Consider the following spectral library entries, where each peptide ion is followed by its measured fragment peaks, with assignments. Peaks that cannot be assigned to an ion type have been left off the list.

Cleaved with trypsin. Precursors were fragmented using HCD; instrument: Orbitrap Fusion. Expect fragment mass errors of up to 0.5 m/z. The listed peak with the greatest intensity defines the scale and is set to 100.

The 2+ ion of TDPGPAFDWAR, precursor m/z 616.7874
> 159.1[12] imm W
> 175.2[12] y1
> 217.2[14] b2
> 229.2[11] y2-NH3
> 432.0[100] y7 2+
> 460.5[15] y8 2+
> 508.8[49] y9 2+
> 547.3[16] y4
> 694.4[38] y5
> 765.5[19] y6
> 862.5[34] y7
> 919.5[47] y8
> 1016.6[22] y9
Est. probability: 0.99